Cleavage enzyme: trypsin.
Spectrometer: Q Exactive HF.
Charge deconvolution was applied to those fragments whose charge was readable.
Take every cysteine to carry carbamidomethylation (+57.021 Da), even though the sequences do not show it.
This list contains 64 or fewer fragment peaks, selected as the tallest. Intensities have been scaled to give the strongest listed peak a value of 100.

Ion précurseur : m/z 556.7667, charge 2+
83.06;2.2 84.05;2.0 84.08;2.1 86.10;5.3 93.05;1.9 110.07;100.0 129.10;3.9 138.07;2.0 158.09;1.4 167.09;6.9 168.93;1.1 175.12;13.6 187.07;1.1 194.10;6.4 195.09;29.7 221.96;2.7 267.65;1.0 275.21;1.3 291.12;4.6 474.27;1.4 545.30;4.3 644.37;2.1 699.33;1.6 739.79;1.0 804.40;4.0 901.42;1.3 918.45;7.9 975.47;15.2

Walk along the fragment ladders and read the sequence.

The precursor appears at m/z 556.7667 with charge 2+; its neutral mass is 1111.519 Da.

y ladder (C-terminus first), start = water + proton (19.018):
y1 175.12: +156.10 = R
y 474.27: +299.15 = perhaps L/I + W (order unknown)
y 545.30: +71.03 = A
y 644.37: +99.07 = V
y 804.40: +160.03 = C(+57.02)
y 918.45: +114.05 = N
y 975.47: +57.02 = G
Subtracting the last y ion from MH+: 137.06 = H

Result: HGNCVA[gap 299.15]R, incomplete where a mass is shown.

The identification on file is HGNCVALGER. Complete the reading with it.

299.15 Da is LGE, whose residues add up to 299.148.
Whole peptide: calculated 1111.519 Da, measured 1111.519.

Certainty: very high, 99%
Fragment assignments:
ion	m/z
imm(E-H2O)	84.05
imm(L/I)	86.10
imm(H)	110.07
y1-NH3	158.09
a2	167.09
y1	175.12
b2	195.09
b3-H2O	291.12
y4	474.27
y5	545.30
y6	644.37
y7	804.40
y8-NH3	901.42
y8	918.45
y9	975.47